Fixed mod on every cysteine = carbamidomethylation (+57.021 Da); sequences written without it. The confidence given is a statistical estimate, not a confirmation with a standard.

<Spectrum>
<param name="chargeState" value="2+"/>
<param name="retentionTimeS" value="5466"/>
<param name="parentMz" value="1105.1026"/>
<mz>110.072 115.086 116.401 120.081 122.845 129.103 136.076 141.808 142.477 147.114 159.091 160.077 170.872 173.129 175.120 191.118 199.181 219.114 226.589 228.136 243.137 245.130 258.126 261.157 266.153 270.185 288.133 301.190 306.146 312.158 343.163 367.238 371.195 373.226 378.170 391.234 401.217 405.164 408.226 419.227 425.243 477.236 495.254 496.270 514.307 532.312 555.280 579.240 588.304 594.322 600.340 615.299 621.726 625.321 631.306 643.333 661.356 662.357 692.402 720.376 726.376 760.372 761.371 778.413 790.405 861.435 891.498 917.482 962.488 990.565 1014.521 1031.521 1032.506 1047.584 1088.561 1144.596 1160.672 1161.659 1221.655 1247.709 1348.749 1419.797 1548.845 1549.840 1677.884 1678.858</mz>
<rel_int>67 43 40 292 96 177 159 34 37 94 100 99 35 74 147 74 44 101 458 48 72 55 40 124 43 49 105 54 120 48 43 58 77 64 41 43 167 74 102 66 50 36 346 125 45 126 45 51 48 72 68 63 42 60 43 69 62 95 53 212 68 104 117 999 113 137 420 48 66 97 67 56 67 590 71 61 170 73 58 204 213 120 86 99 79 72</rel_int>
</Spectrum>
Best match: AFSLLEEATSLGVLPSVSFNK
Probability correct: 99%
Modified residues: none; Molecular formula: C101H161N23O32; Cleavages seen: 18 of 20; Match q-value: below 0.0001; Stretches of unproven order: A1-F2, P15-S16
Explained peaks:
147.114	y1
261.157	y2
408.226	y3
495.254	y4
594.322	y5
778.413	y7
891.498	y8
990.565	y9
1047.584	y10
1160.672	y11
1247.709	y12
1348.749	y13
1419.797	y14
1548.845	y15
1677.884	y16
219.114	b2
306.146	b3
419.227	b4
532.312	b5
661.356	b6
790.405	b7
861.435	b8
962.488	b9
129.103	y1-H2O
288.133	b3-H2O
401.217	b4-H2O
514.307	b5-H2O
1031.521	b10-H2O
1144.596	b11-H2O
191.118	a2
391.234	a4
270.185	int. LGV
367.238	int. GVLP
371.195	int. PSVS
120.081	imm(F)
1549.840	y15 13C

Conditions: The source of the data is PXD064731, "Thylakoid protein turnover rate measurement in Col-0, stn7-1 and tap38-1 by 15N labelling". Species: Arabidopsis thaliana. Conditions of this sample: strain: Col-0; genotype: wild type; treatment: 15N metabolic labelling. Enzyme used for proteolysis: trypsin. For these measurements the instrument was Orbitrap Exploris 240 and fragmentation was done by HCD.